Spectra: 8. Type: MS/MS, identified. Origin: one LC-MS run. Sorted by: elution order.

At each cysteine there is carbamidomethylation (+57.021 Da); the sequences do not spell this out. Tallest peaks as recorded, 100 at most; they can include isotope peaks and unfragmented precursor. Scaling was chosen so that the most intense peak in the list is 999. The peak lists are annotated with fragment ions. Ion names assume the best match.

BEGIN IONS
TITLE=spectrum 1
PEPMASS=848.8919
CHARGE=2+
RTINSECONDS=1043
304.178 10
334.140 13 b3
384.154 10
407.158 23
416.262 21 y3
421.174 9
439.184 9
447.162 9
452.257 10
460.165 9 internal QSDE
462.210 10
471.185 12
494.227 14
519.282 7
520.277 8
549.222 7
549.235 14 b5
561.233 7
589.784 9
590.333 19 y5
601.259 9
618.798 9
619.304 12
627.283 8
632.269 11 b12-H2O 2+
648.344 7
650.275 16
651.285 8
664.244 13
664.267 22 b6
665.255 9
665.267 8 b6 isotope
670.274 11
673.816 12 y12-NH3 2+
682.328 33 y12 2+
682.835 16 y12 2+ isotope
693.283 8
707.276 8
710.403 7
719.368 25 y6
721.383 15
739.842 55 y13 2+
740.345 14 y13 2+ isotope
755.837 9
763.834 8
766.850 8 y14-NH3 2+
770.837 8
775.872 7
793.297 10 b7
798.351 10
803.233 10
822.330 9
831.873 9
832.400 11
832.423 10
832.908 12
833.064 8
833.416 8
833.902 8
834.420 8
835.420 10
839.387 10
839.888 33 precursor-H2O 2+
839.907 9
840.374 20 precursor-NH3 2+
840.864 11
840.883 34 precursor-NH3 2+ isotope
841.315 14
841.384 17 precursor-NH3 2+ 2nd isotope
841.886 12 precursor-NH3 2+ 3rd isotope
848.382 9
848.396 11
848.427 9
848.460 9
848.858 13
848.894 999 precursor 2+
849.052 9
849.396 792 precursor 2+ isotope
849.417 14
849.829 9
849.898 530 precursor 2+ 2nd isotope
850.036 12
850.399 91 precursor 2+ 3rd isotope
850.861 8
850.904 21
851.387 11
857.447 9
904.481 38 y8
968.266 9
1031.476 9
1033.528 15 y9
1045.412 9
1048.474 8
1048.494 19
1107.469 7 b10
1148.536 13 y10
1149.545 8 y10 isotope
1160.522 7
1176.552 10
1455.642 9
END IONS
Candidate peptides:
- FADQSDEGKESSLQR (secure)

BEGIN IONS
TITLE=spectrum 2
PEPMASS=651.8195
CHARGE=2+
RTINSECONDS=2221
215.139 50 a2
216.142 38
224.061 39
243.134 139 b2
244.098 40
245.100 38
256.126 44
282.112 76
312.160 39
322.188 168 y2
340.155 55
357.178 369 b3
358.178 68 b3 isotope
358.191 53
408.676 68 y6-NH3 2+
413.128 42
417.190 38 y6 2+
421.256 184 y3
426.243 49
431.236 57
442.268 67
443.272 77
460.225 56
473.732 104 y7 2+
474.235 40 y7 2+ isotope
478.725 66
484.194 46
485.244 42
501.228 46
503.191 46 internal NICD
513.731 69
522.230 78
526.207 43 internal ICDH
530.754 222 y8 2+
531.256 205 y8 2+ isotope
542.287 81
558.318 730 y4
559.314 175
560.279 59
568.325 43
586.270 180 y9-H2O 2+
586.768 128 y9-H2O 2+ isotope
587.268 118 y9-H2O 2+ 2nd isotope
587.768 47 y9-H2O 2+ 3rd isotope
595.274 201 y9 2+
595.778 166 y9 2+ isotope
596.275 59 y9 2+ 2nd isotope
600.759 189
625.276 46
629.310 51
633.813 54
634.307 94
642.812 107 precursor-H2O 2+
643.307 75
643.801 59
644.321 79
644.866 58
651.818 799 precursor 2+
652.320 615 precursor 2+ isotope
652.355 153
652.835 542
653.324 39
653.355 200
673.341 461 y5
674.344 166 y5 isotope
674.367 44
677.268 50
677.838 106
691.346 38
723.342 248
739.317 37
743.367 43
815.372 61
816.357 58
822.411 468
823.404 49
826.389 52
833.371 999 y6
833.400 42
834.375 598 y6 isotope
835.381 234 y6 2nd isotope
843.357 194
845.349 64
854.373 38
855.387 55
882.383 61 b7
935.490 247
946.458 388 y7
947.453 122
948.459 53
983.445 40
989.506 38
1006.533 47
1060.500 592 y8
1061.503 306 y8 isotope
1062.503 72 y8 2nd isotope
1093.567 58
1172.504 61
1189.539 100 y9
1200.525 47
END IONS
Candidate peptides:
- LENICDHVFR (secure)

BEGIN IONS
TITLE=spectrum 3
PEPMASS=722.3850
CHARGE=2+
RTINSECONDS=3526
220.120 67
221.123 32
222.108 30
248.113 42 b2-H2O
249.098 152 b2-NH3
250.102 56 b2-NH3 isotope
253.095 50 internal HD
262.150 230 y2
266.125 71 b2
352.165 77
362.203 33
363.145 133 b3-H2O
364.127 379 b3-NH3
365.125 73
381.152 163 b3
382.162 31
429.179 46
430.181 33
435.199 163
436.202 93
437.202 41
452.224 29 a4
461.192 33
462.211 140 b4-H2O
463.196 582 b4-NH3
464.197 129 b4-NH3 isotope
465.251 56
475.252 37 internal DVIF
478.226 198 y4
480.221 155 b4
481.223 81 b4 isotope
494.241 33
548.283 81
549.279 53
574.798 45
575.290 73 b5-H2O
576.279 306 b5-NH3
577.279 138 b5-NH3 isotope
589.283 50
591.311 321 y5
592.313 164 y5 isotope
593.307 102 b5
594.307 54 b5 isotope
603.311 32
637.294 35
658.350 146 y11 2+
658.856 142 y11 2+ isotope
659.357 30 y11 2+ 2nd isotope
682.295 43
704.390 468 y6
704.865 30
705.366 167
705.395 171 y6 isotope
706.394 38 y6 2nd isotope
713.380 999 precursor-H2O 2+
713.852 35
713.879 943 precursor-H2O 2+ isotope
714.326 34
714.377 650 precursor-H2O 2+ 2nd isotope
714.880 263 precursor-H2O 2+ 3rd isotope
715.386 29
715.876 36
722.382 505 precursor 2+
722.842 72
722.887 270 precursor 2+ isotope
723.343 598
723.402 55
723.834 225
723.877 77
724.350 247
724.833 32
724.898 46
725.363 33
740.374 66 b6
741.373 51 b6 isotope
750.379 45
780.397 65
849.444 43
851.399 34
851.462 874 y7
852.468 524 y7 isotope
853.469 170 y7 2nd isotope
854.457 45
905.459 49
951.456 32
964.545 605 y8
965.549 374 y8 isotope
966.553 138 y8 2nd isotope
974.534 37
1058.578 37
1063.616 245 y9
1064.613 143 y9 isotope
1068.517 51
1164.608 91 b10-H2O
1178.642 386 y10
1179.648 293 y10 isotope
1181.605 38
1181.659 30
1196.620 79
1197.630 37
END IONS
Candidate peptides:
- QHDVIFLLTDSR (secure)

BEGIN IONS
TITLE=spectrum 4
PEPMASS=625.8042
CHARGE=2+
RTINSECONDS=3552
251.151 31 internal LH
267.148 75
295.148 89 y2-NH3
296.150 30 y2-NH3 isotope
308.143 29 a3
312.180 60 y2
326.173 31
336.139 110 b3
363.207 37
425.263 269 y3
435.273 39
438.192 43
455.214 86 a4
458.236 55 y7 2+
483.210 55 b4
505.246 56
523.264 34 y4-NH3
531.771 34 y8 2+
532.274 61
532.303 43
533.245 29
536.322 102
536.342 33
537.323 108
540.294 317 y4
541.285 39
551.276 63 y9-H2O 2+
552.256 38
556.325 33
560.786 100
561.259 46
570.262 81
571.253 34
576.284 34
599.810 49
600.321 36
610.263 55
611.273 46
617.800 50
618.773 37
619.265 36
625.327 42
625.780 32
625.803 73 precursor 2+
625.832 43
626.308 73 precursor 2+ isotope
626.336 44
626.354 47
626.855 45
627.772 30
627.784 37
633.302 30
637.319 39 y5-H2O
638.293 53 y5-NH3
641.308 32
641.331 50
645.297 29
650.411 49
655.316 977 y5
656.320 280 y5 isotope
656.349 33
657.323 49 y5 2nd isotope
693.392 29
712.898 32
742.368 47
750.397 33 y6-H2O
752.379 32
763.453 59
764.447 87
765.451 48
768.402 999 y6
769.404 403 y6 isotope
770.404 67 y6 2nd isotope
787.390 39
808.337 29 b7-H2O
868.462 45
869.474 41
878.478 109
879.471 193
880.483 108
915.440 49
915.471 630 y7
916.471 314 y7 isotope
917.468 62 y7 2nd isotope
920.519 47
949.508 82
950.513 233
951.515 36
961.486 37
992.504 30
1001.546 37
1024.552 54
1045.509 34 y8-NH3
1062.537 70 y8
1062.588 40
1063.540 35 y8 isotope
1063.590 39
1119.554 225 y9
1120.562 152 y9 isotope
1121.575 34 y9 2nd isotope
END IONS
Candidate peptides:
- MGFFIDDLHR (secure)
Probable second peptide in the scan: GELADNITFIR/2 at m/z 624.83, with 435.273 (y3), 536.322 (y4), 763.453 (y6), 878.478 (y7), 949.508 (y8)

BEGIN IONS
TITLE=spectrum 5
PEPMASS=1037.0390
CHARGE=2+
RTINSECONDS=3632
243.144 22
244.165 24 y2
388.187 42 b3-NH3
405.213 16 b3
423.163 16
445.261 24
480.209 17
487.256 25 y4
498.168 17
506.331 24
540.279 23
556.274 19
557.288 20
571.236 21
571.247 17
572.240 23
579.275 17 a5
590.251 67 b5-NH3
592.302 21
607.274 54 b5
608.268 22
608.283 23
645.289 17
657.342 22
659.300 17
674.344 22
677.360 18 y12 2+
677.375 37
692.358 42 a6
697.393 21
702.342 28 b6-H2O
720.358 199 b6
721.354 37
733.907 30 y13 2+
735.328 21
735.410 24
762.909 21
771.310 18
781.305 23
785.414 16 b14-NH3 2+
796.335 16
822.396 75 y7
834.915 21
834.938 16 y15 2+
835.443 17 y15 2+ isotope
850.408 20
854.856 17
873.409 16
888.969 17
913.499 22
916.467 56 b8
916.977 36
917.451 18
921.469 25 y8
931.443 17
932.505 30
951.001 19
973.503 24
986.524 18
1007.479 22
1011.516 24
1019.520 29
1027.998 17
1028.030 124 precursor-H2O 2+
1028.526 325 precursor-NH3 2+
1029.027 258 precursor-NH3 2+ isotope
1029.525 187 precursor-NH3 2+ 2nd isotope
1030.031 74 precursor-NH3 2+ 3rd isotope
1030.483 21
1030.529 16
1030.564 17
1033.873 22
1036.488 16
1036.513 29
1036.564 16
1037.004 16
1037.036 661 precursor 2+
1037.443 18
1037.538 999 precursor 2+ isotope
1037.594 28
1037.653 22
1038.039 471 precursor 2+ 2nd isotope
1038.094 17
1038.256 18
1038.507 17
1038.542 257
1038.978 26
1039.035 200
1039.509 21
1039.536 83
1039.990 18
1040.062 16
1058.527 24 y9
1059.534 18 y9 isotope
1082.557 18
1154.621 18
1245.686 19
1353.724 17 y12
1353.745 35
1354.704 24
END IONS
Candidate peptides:
- QLYSDLPVVHVYATNEPK (secure)

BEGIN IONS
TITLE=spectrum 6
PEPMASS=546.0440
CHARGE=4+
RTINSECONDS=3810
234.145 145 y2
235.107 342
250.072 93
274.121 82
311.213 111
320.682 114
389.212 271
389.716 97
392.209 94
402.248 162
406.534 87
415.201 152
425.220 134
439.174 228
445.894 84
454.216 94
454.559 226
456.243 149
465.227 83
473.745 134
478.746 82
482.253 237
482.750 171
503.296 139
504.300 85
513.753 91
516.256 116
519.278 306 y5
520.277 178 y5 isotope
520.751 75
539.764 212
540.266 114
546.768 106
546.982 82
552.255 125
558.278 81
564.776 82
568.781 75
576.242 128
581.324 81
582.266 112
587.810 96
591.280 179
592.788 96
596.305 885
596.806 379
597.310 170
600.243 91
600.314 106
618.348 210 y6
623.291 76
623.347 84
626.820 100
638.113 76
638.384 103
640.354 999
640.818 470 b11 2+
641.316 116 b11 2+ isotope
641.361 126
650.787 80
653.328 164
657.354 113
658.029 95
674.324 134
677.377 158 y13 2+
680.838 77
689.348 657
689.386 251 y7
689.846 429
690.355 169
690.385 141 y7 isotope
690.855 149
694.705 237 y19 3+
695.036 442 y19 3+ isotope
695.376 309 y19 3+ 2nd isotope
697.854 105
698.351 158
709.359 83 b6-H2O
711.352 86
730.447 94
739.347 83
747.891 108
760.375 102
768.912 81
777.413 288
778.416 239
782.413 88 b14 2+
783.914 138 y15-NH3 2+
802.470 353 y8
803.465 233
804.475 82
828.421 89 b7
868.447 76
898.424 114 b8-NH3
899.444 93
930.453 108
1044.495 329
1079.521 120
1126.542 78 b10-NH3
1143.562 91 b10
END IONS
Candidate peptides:
- VNDRLETSVEHVLAVGDISK (secure)

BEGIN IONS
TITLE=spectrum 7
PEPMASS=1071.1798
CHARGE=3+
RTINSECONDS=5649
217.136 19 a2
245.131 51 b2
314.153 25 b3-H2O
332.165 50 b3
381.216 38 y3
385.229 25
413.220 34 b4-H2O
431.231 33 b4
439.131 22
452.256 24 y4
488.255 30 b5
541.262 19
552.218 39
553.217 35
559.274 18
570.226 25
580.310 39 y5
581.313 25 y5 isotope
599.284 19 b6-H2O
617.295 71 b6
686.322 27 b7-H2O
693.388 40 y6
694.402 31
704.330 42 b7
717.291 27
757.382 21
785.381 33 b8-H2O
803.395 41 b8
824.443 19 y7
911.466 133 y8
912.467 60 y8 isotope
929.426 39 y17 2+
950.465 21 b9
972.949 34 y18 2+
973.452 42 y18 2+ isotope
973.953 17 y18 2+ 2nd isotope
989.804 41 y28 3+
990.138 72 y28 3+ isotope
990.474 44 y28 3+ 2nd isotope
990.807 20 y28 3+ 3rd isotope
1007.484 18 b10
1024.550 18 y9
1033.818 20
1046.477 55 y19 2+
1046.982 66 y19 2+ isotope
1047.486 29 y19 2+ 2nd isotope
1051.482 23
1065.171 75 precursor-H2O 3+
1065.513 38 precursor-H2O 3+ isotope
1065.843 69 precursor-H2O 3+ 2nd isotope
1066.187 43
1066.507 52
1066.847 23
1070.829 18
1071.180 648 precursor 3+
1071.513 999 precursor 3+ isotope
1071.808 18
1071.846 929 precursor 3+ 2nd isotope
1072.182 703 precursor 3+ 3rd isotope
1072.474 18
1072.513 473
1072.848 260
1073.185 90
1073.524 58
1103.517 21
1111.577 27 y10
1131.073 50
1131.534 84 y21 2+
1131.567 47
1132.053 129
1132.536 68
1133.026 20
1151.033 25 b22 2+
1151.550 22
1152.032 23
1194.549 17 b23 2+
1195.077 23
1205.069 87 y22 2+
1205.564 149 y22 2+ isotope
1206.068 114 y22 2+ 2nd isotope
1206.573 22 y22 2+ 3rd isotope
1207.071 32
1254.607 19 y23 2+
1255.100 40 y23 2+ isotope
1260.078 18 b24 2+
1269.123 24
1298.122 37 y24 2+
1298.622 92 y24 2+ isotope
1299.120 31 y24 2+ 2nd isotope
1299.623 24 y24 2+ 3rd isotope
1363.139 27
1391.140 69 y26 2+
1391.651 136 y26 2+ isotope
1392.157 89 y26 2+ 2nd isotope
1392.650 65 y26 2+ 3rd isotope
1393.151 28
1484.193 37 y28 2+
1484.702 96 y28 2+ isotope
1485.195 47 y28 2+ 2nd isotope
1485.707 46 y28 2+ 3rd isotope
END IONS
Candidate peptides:
- LMSVGESVFGLFSGSKDEDDSLSMIQAAYK (secure)

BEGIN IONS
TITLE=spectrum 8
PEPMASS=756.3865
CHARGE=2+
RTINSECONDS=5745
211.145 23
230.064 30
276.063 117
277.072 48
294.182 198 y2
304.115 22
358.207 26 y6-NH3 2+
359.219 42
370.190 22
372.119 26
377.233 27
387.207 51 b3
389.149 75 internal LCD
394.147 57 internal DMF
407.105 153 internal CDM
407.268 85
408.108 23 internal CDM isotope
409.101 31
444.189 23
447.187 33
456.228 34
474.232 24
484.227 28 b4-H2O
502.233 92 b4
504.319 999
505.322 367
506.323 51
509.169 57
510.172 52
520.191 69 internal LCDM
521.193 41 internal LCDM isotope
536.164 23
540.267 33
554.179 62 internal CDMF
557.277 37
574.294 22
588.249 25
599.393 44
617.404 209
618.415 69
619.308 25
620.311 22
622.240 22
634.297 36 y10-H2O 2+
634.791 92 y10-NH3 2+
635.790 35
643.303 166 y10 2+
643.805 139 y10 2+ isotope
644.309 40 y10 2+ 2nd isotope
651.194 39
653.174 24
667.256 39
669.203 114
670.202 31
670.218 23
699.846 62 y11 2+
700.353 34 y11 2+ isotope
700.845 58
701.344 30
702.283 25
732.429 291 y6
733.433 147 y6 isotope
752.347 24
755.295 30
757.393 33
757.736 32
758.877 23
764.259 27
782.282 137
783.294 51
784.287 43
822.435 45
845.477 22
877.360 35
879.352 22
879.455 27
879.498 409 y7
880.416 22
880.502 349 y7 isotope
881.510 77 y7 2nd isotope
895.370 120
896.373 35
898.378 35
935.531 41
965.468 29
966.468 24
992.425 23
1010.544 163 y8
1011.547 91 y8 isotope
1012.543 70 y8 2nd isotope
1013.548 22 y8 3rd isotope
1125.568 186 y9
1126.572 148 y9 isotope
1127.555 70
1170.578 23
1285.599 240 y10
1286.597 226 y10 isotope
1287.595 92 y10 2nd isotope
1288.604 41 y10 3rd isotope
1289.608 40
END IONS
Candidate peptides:
- LLCDMFEIPVFK (secure)

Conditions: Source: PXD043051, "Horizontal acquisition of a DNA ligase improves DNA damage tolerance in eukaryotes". Sample organism: Adineta vaga. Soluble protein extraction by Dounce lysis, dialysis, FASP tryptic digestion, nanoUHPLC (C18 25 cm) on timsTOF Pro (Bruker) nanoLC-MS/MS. Recorded for this sample: material: whole animal soluble protein extract. Protein cleavage by trypsin. The instrument was timsTOF Pro.